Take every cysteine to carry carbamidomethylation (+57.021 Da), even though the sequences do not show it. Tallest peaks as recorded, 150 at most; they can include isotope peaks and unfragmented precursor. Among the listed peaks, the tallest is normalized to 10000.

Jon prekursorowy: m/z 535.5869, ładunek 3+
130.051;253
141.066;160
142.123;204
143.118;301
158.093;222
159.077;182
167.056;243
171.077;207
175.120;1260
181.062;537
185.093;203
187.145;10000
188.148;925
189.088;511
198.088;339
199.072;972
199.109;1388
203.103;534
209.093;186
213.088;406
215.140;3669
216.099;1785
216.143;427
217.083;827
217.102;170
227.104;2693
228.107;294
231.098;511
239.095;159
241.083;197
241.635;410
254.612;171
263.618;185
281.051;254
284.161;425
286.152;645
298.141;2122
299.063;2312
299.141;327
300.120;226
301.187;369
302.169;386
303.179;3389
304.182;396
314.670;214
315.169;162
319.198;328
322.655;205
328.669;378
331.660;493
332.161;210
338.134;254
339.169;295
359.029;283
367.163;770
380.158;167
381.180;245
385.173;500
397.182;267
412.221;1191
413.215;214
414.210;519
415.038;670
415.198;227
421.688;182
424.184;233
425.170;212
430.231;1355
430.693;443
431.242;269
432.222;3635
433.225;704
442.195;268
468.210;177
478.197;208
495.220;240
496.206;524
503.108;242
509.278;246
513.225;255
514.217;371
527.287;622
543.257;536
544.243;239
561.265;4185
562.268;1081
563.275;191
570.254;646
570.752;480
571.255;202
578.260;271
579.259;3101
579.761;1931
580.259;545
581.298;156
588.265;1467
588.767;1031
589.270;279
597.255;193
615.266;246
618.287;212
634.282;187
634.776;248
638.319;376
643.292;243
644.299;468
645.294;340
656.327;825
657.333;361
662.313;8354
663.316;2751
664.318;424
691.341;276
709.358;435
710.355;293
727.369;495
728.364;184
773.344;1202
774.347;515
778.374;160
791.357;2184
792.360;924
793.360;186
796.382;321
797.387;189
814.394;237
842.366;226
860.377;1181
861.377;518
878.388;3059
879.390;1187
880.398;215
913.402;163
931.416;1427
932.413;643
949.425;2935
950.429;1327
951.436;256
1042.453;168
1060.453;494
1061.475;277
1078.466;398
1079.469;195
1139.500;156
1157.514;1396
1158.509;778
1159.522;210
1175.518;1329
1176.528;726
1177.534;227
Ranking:
* TLSQPEASETEEQR (confidence 99%)
Modified residues: none
Calculated monoisotopic mass: 1603.7326 Da
Precursor mass error: +3.9 ppm
Intensity explained: 85%
Cleavages seen: 12 of 13
From protein: Centrosomal protein of 72 kDa (CEP72, Q9P209)
Species: Homo sapiens
Neutral mass: 1603.739 Da
Residues the ladder does not order: T1-L2
Peak identities: 187.145 = a2, 662.313 = y5, 561.265 = y4, 215.140 = b2, 432.222 = y3, 303.179 = y2, 579.259 = y10-H2O 2+, 878.388 = y7, 949.425 = y8, 663.316 = y5 M+1, 227.104 = internal PE, 791.357 = y6, 298.141 = internal PEA, 579.761 = y10-H2O 2+ M+1, 216.099 = internal SQ, 588.265 = y10 2+, 931.416 = y8-H2O, 1157.514 = y10-H2O, 199.109 = internal PE-CO, 430.231 = b4, 1175.518 = y10, 950.429 = y8 M+1, 175.120 = y1, 773.344 = y6-H2O, 412.221 = b4-H2O, 879.390 = y7 M+1, 860.377 = y7-H2O, 562.268 = y4 M+1, 588.767 = y10 2+ M+1, 199.072 = internal SE-H2O, 188.148 = a2 M+1, 792.360 = y6 M+1, 217.083 = internal SE, 656.327 = b6, 1158.509 = y10-H2O M+1, 1176.528 = y10 M+1, 433.225 = y3 M+1, 286.152 = y2-NH3, 932.413 = y8-H2O M+1, 527.287 = b5, 580.259 = y10-H2O 2+ M+2, 543.257 = y4-H2O, 203.103 = internal ET-CO, 414.210 = y3-H2O, 861.377 = y7-H2O M+1, 774.347 = y6-H2O M+1, 189.088 = internal SE-CO, 231.098 = internal ET, 385.173 = internal PEAS, 727.369 = b7, 1060.453 = y9-H2O, 331.660 = y5 2+, 644.299 = y5-H2O, 430.693 = y7-H2O 2+, 709.358 = b7-H2O, 216.143 = b2 M+1, 284.161 = b3-H2O, 664.318 = y5 M+2, 213.088 = internal ET-H2O, 1078.466 = y9, 304.182 = y2 M+1, 302.169 = b3, 638.319 = b6-H2O, 514.217 = internal PEASE, 657.333 = b6 M+1, 198.088 = internal SQ-H2O, 299.141 = internal PEA M+1, 796.382 = b8-H2O, 228.107 = internal PE M+1, 589.270 = y10 2+ M+2, 442.195 = internal SQPE, 951.436 = y8 M+2, 509.278 = b5-H2O, 615.266 = internal PEASET, 643.292 = y11-H2O 2+, 544.243 = y4-NH3, 814.394 = b8, 415.198 = y3-NH3, 1177.534 = y10 M+2, 158.093 = y1-NH3, 880.398 = y7 M+2, 332.161 = y5 2+ M+1, 1159.522 = y10-H2O M+2, 322.655 = y5-H2O 2+, 1079.469 = y9 M+1, 563.275 = y4 M+2, 797.387 = b8-H2O M+1, 793.360 = y6 M+2, 209.093 = internal PE-H2O, 159.077 = internal AS, 217.102 = internal SQ M+1, 141.066 = internal AS-H2O

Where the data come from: organism=Homo sapiens. Digestion protease: trypsin. Fragmentation type: HCD.